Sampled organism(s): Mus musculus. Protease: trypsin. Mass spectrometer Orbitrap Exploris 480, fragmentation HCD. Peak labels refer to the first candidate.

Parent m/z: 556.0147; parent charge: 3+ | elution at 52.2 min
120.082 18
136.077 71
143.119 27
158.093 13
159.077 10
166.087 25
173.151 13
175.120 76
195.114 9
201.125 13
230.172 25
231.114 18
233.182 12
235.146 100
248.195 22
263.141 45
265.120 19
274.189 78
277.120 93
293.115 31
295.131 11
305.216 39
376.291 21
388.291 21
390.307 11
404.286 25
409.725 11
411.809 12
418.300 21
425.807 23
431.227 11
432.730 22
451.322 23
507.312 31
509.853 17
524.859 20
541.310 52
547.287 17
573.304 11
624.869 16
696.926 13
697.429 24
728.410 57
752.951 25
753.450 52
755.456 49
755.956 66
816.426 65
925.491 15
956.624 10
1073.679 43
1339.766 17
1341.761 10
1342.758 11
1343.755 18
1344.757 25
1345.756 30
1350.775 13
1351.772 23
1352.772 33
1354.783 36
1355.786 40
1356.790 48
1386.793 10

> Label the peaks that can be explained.
y1 +R	175.12
y2 +V	274.19
y5 +GSE	547.29
y8 +PAT	816.43
y9^2+ +K(+304.21)	624.87
b1 +(+304.21)-L	418.30
b2^2+ +K(+304.21)	425.81
b4^2+ +PA	509.85
b8^2+	696.93
y1-NH3	158.09
a1	390.31
cleaved tag	305.22

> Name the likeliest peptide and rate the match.
* (+304.21)-LK(+304.21)PATGSEVR (very high, 99%)

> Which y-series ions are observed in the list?
y1, y2, y5, y8 and y9.

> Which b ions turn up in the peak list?
b1, b2, b4 and b8.